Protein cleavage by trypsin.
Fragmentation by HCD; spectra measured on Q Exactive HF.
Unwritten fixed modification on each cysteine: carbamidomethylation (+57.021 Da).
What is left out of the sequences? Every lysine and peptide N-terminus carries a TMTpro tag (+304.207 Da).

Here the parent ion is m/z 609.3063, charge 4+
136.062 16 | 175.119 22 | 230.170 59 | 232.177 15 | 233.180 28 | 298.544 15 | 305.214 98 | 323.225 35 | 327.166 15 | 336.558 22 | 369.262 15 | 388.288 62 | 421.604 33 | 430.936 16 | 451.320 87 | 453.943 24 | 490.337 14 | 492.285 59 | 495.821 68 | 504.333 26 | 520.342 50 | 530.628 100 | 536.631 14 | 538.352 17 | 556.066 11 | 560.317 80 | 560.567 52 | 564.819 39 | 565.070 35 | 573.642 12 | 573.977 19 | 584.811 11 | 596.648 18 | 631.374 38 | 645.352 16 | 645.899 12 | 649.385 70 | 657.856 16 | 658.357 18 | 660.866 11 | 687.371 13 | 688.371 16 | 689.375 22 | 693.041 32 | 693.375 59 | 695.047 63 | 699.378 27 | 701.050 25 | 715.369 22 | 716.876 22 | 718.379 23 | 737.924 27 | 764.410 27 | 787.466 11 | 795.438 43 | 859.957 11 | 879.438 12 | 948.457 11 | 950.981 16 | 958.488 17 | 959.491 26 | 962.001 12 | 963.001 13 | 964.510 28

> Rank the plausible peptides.
* KRNPWS[Phospho]DDES[Phospho]K (confident, 99%)

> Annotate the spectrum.
305.21 -> whole tag; 451.32 -> y(1); 649.39 -> y(3)-H3PO4; 495.82 -> b(3)-NH3++; 520.34 -> y(2)-H3PO4; 795.44 -> b(8)-H3PO4++; 764.41 -> y(4)-H3PO4; 737.92 -> b(7)-H3PO4++; 504.33 -> b(3)++; 336.56 -> b(3)+++; 430.94 -> b(5)+++; 369.26 -> b(1)++; 298.54 -> b(2)+++; 879.44 -> y(5)-H3PO4; 645.90 -> b(5)++; 859.96 -> b(9)-H3PO4++; 584.81 -> parent-H3PO4++++